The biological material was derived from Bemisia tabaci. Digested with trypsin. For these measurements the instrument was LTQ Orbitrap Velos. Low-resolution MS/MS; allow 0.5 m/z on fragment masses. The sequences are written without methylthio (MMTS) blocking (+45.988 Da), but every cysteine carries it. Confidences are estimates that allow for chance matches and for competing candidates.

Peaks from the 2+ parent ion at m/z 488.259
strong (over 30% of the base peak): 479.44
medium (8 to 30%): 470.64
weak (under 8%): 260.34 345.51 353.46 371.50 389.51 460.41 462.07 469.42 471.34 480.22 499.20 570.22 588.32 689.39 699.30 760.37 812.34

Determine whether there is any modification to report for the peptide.
No, there is none to report.

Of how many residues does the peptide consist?
Residue count: 9.

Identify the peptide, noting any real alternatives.
QSATQAEIK, almost certain

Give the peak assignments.
| m/z | ion |
|---|---|
| 479.44 | precursor-18^2+ |
| 460.41 | y4 |
| 588.32 | y5 |
| 699.30 | b7-17 |
| 812.34 | b8-17 |
| 260.34 | y2 |

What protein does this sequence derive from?
J domain-containing protein (BEMITA_LOCUS5059, A0A9P0A406), residues 38 to 46.

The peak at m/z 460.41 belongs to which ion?
m/z 460.41 is identified as y4, representing the last 4 residues (AEIK), charge 1+.

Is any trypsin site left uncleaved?
Count: 0.